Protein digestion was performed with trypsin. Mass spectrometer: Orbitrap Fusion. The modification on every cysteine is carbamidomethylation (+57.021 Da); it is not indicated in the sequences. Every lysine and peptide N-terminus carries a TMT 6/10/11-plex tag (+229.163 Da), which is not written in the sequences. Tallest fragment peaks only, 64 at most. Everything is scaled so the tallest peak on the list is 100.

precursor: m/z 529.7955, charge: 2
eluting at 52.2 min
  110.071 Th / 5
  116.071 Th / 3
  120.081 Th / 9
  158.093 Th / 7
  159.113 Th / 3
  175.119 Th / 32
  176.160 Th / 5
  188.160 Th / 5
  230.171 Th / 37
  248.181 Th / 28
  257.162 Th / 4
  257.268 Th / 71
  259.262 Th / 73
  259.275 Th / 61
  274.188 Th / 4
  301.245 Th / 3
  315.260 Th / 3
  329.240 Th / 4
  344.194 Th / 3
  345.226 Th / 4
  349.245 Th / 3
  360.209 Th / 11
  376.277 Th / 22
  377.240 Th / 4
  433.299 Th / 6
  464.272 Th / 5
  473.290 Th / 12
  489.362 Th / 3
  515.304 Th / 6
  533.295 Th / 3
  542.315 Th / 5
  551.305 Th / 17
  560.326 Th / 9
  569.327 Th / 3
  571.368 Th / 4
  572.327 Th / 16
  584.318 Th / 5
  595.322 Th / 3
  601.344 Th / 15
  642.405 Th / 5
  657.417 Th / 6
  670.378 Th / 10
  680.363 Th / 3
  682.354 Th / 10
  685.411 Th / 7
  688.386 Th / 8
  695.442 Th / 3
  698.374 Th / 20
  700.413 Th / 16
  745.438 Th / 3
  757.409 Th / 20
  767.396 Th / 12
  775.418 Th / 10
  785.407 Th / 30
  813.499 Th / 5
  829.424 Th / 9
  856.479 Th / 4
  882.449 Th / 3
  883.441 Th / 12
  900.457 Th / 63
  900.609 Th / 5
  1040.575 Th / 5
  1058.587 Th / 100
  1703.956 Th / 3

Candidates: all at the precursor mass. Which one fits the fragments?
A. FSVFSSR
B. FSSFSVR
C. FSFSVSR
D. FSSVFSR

B
Series b and y, matched ions: 5 for A, 9 for B, 6 for C and 6 for D.

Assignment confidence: 0.99
Interpreted peaks:
1058.587: prec
230.171: intact tag
175.119: y1
785.407: b5
757.409: a5
698.374: b4
551.305: b3
767.396: b5-18
670.378: a4
682.354: y6
120.081: imm F
158.093: y1-17
464.272: b2
377.240: b1
274.188: y2
257.162: y2-17
344.194: y3-17
349.245: a1
533.295: b3-18
680.363: b4-18
595.322: y5